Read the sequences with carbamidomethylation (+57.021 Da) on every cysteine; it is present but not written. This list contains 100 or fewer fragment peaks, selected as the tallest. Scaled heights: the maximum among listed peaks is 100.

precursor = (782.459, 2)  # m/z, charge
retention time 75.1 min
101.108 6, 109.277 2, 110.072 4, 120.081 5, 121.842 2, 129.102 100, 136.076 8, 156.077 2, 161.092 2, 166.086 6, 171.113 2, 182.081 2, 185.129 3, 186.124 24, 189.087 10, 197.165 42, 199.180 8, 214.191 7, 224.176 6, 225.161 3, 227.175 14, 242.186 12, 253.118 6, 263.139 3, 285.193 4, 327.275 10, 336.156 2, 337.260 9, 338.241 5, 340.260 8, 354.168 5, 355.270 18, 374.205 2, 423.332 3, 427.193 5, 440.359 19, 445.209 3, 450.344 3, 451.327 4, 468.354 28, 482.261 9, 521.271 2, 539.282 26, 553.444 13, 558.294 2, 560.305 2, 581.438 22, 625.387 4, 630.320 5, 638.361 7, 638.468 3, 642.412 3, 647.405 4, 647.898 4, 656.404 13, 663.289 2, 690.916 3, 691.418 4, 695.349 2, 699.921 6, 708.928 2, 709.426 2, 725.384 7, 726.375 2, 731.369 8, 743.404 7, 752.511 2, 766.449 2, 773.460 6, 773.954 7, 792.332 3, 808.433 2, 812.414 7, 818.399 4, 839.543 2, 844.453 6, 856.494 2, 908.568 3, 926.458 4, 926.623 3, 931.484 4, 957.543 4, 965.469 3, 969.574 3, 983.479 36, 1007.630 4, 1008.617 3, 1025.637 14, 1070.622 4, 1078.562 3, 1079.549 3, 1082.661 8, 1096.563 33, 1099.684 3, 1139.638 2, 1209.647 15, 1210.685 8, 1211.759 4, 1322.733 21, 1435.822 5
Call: KLLIIGNSSVGKTSF
Confidence: unlikely
Competing matches: KLLLIGNSSVGKTSF - unlikely; KILIIGNSSVGKTSF - unlikely
The sequence fits with Ile and with Leu.
Observed mass: 1562.903 Da
Matched peaks (first sequence): 983.479 y10, 1096.563 y11, 468.354 b4, 539.282 y5, 186.124 internal-GK, 581.438 b5, 1322.733 y13, 440.359 a4, 355.270 b3, 1209.647 y12, 1025.637 b10, 227.175 internal-LL, 553.444 a5, 656.404 b13²⁺, 242.186 b2, 189.087 internal-TS, 327.275 a3, 337.260 b3-H2O, 482.261 y4, 340.260 internal-LLI, 1082.661 b11, 199.180 internal-LL-CO, 214.191 a2, 773.954 precursor-H2O²⁺+i, 812.414 y8, 725.384 y7, 253.118 y2, 101.108 a1, 166.086 y1, 224.176 b2-H2O, 699.921 b14²⁺, 773.460 precursor-H2O²⁺, 354.168 y3, 120.081 immonium F, 338.241 b3-NH3, 1435.822 y14, 1007.630 b10-H2O, 285.193 internal-VGK, 926.458 y9, 691.418 b14-H2O²⁺+i, 451.327 b4-NH3, 225.161 b2-NH3, 965.469 y10-H2O, 1008.617 b10-NH3, 690.916 b14-H2O²⁺, 450.344 b4-H2O, 1078.562 y11-H2O, 161.092 internal-TS-CO, 374.205 internal-GKTS, 171.113 internal-IG, 336.156 y3-H2O, 521.271 y5-H2O, 839.543 b8

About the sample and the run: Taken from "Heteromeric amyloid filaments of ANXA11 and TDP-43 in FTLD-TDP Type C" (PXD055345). The sample was taken from Homo sapiens. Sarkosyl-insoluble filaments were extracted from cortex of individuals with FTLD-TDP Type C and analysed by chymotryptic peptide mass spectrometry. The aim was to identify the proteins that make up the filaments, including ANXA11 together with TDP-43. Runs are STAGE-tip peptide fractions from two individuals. Sample details: material: prefrontal cortex, sarkosyl-insoluble filament extract; clinical group: FTLD-TDP type C; extract: sarkosyl-insoluble, chymotrypsin digest; fraction: 3. For digestion, chymotrypsin was used. MS instrument: Q Exactive Plus | fragmentation: HCD.